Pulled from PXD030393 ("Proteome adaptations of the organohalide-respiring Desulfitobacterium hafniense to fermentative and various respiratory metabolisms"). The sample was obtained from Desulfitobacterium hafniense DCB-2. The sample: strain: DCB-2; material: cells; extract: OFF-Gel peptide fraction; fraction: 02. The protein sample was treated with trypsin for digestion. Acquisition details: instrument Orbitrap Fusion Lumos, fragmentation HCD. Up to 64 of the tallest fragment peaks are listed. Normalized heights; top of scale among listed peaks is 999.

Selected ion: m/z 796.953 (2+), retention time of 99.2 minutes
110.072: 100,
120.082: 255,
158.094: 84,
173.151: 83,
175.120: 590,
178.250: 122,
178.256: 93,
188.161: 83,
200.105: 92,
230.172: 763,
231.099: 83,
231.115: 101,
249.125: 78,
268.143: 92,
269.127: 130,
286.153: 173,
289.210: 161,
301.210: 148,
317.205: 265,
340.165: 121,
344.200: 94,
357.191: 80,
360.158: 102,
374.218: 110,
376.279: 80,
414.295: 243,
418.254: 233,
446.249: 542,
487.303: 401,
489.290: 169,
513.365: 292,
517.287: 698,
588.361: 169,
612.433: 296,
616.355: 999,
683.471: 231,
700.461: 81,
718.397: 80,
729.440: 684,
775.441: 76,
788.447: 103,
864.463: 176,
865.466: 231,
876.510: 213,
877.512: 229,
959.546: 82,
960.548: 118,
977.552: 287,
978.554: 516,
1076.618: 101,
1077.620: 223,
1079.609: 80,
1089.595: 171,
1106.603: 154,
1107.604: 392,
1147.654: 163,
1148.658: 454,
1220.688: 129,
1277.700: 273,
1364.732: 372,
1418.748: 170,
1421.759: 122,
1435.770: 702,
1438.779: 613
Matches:
* (tmt)-SEAVIFTELAQR (99%)
Calculated mass: 1591.8773 Da
Bonds covered: 10 of 11
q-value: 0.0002
Source protein: Trimethylamine-N-oxide reductase (Cytochrome c) (Dhaf_4918, B8G0H6)
Taxon: Desulfitobacterium hafniense
Residues whose order the peaks leave open: A10-Q11
Peak labels: 175.120 = y1; 374.218 = y3; 487.303 = y4; 864.463 = y7; 1076.618 = y9; 1147.654 = y10; 317.205 = b1; 446.249 = b2; 517.287 = b3; 616.355 = b4; 729.440 = b5; 876.510 = b6; 977.552 = b7; 1106.603 = b8; 158.094 = y1-17; 286.153 = y2-17; 357.191 = y3-17; 959.546 = b7-18; 289.210 = a1; 418.254 = a2; 489.290 = a3; 588.361 = a4; 200.105 = internal-AQ; 231.099 = internal-TE; 231.115 = internal-FT-18; 249.125 = internal-FT; 120.082 = F immonium; 230.172 = whole tag; 877.512 = b6 13C